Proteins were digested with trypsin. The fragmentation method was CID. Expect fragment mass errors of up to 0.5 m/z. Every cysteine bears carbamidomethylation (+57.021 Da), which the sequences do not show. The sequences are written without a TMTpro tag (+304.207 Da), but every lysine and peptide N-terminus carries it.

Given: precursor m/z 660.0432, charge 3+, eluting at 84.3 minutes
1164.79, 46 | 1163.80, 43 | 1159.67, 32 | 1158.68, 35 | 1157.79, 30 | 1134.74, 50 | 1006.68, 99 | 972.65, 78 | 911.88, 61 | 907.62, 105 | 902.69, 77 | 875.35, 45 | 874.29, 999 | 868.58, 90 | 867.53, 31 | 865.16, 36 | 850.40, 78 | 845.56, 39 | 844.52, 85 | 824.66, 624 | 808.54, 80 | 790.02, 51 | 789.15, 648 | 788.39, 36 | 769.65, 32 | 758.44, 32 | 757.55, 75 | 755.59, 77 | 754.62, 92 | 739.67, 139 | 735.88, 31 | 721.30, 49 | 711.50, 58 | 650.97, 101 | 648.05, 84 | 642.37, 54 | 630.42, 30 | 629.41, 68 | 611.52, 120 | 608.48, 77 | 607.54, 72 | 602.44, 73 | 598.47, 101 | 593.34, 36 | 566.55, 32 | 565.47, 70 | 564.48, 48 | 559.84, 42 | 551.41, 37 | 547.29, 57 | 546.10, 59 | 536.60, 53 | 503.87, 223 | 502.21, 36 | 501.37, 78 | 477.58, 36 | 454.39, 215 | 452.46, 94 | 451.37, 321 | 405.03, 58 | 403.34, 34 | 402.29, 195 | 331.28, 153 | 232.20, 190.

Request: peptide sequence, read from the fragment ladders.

The precursor appears at m/z 660.0432 with charge 3+; its neutral mass is 1977.108 Da.

y ladder, starting at 19.018 for water plus a proton, read from the C-terminus:
y2 232.20: +213.18 = a mass that would fit G + R, or N + V
y3 331.28: +99.08 = V
y4 402.29: +71.01 = A
y5 501.37: +99.08 = V
y6 629.41: +128.04 = Q
y7 757.55: +128.14 = Q
y8 844.52: +86.97 = S
y9 972.65: +128.13 = Q
Taking the last y ion from MH+ leaves 1005.47 = a gap that this step does not resolve

b ions, from the N-terminus, starting at a proton (1.007):
b2 551.41: +550.40 = a mass that would fit D + M, or F + V, or M(+15.99) + V, after taking off the terminal +304.21
b4 808.54: +257.13 = a mass that would fit A + W, or C(+57.02) + P, or E + Q, or R + T
b5 907.62: +99.08 = V
b6 1006.68: +99.06 = V
b7 1134.74: +128.06 = Q

That gives {550.40}{257.13}VVQSQQVAV{213.18}; these steps do not settle the rest.

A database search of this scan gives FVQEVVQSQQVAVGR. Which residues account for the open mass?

[+304.2071]-FV weighs 550.344, for the gap of 550.40.
QE weighs 257.101, for the gap of 257.13.
GR weighs 213.123, for the gap of 213.18.
Total: 1977.097 Da calculated, 1977.108 Da from the precursor.

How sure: 99%
Interpreted peaks:
- y2, 232.20
- y3, 331.28
- y4, 402.29
- y4 M+1, 403.34
- b5^2, 454.39
- y5, 501.37
- y5 M+1, 502.21
- b6^2, 503.87
- y10^2, 536.60
- b2, 551.41
- b8-H2O^2, 602.44
- b8^2 or y6-H2O, 611.52
- y6, 629.41
- y6 M+1, 630.42
- b10^2, 739.67
- y7, 757.55
- y7 M+1, 758.44
- b11^2, 789.15
- b4, 808.54
- b12^2, 824.66
- y8, 844.52
- y8 M+1, 845.56
- b13^2, 874.29
- b14^2, 902.69
- b5, 907.62
- y9, 972.65
- b6, 1006.68
- b7, 1134.74